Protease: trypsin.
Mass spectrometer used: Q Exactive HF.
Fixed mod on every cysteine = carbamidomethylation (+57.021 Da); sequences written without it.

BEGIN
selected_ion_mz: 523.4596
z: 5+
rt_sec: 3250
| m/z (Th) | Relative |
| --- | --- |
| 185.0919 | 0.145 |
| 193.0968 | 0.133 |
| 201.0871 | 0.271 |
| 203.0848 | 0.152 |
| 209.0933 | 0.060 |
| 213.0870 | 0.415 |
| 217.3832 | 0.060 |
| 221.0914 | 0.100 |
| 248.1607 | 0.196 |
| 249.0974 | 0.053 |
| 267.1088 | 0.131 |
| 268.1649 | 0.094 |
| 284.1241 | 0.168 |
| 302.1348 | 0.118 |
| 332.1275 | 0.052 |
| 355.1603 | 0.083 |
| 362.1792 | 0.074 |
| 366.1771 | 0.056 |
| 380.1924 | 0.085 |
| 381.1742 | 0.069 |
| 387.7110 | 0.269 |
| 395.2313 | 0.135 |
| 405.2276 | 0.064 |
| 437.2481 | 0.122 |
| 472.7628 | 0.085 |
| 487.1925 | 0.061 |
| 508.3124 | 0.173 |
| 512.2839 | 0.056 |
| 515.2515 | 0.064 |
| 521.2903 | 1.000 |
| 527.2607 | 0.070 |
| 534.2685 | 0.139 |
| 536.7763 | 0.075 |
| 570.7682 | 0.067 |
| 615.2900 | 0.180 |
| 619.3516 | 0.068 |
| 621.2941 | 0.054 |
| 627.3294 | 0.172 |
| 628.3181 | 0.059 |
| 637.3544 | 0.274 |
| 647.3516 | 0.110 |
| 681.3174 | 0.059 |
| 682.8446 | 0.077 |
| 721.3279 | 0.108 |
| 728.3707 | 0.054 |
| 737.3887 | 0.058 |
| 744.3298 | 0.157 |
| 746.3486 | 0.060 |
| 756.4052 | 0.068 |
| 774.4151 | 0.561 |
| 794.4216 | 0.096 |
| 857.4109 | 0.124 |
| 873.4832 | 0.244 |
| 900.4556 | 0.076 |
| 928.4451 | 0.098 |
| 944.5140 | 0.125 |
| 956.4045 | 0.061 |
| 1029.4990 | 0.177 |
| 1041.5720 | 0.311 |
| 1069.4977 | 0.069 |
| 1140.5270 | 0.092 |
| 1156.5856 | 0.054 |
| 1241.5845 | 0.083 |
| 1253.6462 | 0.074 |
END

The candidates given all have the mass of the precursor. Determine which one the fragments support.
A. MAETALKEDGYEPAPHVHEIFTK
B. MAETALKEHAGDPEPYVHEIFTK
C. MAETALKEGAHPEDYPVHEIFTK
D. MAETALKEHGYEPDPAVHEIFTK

D - MAETALKEHGYEPDPAVHEIFTK.

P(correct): 99%
Explained peaks:
y9++ 521.2903
y6+ 774.4151
int(PD) 213.0870
y9+ 1041.5720
y5+ 637.3544
int(AE) 201.0871
y6++ 387.7110
y7+ 873.4832
y2+ 248.1607
y4+ 508.3124
y11++ 627.3294
int(DPA) 284.1241
b2+ 203.0848
int(PD-CO) 185.0919
int(PAVHE) 534.2685
y3+ 395.2313
int(GY-CO) 193.0968
int(EH) 267.1088
y8+ 944.5140
b8-NH3+ 857.4109
y7++ 437.2481
int(AET) 302.1348
int(PAVHEI) 647.3516
int(GY) 221.0914
int(PAV) 268.1649
int(HEI) 380.1924
y8++ 472.7628
y12-H2O++ 682.8446
int(HEI-H2O) 362.1792
y11+ 1253.6462
int(HEIF) 527.2607
int(PDPA) 381.1742
y6-H2O+ 756.4052
int(PAVH) 405.2276
int(EHGY) 487.1925
y9-H2O++ 512.2839
int(VHE) 366.1771
b7-NH3+ 728.3707
int(EH-H2O) 249.0974
b3+ 332.1275